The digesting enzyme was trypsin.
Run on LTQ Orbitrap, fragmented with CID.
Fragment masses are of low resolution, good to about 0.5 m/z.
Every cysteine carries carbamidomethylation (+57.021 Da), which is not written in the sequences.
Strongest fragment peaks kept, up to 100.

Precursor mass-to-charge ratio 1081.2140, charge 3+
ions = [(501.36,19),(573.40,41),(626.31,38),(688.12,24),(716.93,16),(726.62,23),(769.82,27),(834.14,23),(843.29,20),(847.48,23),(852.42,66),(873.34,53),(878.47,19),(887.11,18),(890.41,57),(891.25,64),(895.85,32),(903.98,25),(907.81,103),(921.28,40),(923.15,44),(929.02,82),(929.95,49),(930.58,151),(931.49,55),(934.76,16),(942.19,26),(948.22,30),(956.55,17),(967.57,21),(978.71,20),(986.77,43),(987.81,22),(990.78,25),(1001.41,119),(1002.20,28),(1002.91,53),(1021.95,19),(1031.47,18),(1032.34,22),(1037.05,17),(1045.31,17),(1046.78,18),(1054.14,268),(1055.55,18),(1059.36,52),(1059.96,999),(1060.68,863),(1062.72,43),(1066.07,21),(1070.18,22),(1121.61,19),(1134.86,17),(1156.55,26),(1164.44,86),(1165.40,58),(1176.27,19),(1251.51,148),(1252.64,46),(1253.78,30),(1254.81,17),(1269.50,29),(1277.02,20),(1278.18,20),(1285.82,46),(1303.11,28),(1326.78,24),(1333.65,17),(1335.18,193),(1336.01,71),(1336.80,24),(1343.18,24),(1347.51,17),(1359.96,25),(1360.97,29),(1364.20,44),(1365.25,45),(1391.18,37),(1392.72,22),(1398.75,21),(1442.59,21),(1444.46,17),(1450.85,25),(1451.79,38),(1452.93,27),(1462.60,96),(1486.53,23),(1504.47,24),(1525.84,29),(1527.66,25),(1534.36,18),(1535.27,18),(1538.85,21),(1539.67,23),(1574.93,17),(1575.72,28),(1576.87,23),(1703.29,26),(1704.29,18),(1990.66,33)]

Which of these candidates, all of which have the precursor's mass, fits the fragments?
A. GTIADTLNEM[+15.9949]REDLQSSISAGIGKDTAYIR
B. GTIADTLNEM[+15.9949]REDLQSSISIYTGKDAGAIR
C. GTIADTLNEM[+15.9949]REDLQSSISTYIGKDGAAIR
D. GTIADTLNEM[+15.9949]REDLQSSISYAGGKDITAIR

Candidate D: GTIADTLNEM[+15.9949]REDLQSSISYAGGKDITAIR. Match counts for b and y ions: 26 for A, 23 for B, 23 for C and 32 for D.

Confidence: 0.99
Assigned peaks:
* 573.40 = y5
* 688.12 = y6
* 769.82 = y15++
* 852.42 = b15++
* 873.34 = y8
* 895.85 = b16++
* 929.02 = y25+++
* 930.58 = y9 or b17-H2O++
* 1001.41 = y10
* 1156.55 = b21++
* 1164.44 = y11
* 1165.40 = y11 M+1
* 1251.51 = y12
* 1252.64 = y12 M+1
* 1335.18 = b25++
* 1392.72 = y25++
* 1451.79 = y14
* 1452.93 = y14 M+1
* 1462.60 = b13
* 1538.85 = y15
* 1539.67 = y15 M+1
* 1575.72 = b14
* 1576.87 = b14 M+1
* 1990.66 = b18